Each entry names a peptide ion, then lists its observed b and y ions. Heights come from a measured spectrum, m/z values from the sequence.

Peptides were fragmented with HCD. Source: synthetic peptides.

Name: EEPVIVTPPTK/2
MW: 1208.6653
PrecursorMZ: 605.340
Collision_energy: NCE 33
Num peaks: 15
147.113 23 y1
248.160 2 y2
259.092 14 b2
345.213 9 y3
356.145 3 b3
442.266 100 y4
455.214 2 b4
476.297 26 y9^2
543.314 38 y5
568.298 1 b5
642.382 33 y6
667.366 1 b6
755.466 86 y7
854.535 19 y8
951.587 24 y9

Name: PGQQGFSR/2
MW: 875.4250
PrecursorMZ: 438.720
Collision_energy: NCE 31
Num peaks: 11
155.081 26 b2
175.119 15 y1
262.151 12 y2
283.140 29 b3
361.683 8 y6^2
409.219 7 y3
411.199 13 b4
466.241 41 y4
594.299 38 y5
722.358 20 y6
779.379 100 y7

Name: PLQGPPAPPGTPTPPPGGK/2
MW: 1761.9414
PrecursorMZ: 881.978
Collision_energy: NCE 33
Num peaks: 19
147.113 8 y1
204.134 4 y2
211.144 17 b2
339.203 24 b3
358.208 13 y4
396.224 11 b4
455.261 31 y5
493.277 6 b5
551.798 15 y12^2
552.314 90 y6
661.367 22 b7
684.370 36 y15^2
750.414 13 y8
1005.536 18 y11
1102.589 100 y12
1211.642 7 b13
1270.679 20 y14
1367.732 20 y15
1424.753 16 y16

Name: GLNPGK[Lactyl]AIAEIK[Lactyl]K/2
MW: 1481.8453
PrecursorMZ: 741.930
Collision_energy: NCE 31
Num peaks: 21
147.113 41 y1
171.113 32 b2
285.156 12 b3
347.229 25 y2
382.208 10 b4
439.230 3 b5
460.313 5 y3
551.329 2 y9^2
589.356 7 y4
599.856 100 y10^2
656.877 11 y11^2
660.393 22 y5
668.877 5 b12^2
773.477 22 y6
823.467 6 b8
844.514 36 y7
1044.630 21 y8
1101.651 8 y9
1198.704 46 y10
1312.747 3 y11
1336.747 4 b12

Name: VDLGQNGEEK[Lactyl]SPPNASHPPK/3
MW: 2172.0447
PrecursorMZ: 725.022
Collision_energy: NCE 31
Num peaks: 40
147.113 12 y1
171.113 4 y3^2
215.103 45 b2
239.642 1 y4^2
244.166 30 y2
328.187 9 b3
341.218 100 y3
385.208 10 b4
424.225 11 y8^2
472.751 69 y9^2
478.277 4 y4
513.267 4 b5
565.309 10 y5
571.770 1 b10^2
615.286 1 b11^2
627.310 5 b6
636.346 2 y6
680.846 5 y12^2
684.331 3 b7
745.368 8 y13^2
750.389 5 y7
773.878 6 y14^2
813.374 4 b8
830.900 12 y15^2
847.442 40 y8
894.929 6 y16^2
916.924 1 b17^2
923.440 15 y17^2
942.416 6 b9
944.495 69 y9
965.451 1 b18^2
979.982 9 y18^2
1031.527 25 y10
1037.495 10 y19^2
1142.532 2 b10
1229.564 2 b11
1231.643 7 y11
1360.686 3 y12
1489.728 1 y13
1546.750 1 y14

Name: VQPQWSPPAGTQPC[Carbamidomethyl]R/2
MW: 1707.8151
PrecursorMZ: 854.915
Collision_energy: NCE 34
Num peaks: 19
175.119 6 y1
228.134 10 b2
432.202 8 y3
443.714 2 y8^2
492.240 23 y9^2
535.756 1 y10^2
560.261 2 y4
639.325 2 b5
661.309 2 y5
718.330 4 y6
726.357 2 b6
741.351 6 y13^2
789.367 2 y7
886.420 16 y8
983.473 100 y9
1070.505 50 y10
1256.584 42 y11
1384.643 4 y12
1481.695 26 y13